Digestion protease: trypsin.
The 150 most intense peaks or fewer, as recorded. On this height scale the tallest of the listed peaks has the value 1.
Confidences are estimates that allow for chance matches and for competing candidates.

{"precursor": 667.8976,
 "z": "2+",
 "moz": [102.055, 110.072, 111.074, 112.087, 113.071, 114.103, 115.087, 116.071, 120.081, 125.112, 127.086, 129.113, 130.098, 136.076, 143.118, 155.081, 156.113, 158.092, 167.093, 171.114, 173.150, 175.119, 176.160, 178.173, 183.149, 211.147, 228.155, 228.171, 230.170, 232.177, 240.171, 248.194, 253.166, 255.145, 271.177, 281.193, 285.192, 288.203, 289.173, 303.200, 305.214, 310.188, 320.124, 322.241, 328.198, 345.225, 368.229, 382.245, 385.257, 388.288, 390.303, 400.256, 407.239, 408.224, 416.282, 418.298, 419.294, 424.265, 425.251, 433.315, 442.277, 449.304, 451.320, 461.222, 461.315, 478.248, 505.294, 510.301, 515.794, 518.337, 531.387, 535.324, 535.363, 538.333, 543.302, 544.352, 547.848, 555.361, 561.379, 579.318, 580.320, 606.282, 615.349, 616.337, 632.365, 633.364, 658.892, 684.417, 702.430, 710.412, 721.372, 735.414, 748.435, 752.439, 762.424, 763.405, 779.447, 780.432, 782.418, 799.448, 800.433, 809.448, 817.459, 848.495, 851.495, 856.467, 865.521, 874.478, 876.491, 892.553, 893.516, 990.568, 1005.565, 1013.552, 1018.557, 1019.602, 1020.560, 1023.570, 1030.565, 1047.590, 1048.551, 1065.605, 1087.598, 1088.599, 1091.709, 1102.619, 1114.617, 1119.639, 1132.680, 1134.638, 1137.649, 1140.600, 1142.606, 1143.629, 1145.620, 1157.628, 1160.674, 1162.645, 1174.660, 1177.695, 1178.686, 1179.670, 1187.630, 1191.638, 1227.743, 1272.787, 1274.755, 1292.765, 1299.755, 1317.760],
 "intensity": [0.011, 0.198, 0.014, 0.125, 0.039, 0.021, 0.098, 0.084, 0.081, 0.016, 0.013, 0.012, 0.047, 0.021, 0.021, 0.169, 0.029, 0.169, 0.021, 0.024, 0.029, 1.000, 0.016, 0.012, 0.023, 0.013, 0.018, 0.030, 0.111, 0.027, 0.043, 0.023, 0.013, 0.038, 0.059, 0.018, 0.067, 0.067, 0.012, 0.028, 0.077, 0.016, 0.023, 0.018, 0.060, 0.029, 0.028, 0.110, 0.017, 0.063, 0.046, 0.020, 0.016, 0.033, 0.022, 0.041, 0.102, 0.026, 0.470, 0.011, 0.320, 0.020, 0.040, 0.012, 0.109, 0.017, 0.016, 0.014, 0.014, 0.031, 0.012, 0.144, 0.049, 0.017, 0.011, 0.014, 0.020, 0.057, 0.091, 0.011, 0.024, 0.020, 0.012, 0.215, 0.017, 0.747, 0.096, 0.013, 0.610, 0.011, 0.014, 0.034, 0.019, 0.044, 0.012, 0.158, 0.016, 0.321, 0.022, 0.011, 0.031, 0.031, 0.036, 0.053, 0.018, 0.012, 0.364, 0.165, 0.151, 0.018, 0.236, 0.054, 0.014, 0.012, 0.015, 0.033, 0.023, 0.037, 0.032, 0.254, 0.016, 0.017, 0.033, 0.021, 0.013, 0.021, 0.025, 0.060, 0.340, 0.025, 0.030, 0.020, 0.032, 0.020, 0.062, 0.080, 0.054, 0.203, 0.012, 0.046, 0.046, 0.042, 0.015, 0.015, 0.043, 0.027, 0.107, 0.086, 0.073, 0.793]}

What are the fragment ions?
mz,ion
175.119,y1 +R
288.203,y2 +L
345.225,y3 +G
442.277,y4 +P
555.361,y5 +I
702.430,y6 +F
817.459,y7 +D
874.478,y8 +G
461.315,b1 +(tmtpro)-R
518.337,b2 +G
633.364,b3 +D
780.432,b4 +F
893.516,b5 +I
990.568,b6 +P
1047.590,b7 +G
1160.674,b8 +L
158.092,y1-NH3
271.177,y2-NH3
328.198,y3-NH3
424.265,y4-H2O
425.251,y4-NH3
538.333,y5-NH3
799.448,y7-H2O
800.433,y7-NH3
856.467,y8-H2O
615.349,b3-H2O
616.337,b3-NH3
762.424,b4-H2O
763.405,b4-NH3
876.491,b5-NH3
1030.565,b7-NH3
752.439,a4
865.521,a5
1019.602,a7
1132.680,a8
658.892,prec-H2O++
127.086,internal PG-CO
143.118,internal GL-CO
155.081,internal PG
171.114,internal GL
320.124,internal GDF
112.087,imm(R-NH3)
120.081,imm(F)
129.113,imm(R)
305.214,tag ion

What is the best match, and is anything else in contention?
(tmtpro)-RGDFIPGLR [99%]

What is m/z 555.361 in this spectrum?
mz=555.361; ion=y5; description=the last 5 residues (IPGLR), charge 1+

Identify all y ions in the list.
y1, y2, y3, y4, y5, y6, y7 and y8.

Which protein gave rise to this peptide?
Pyruvate dehydrogenase E1 component subunit alpha, somatic form, mitochondrial (PDHA1, P08559), residues 245 to 253.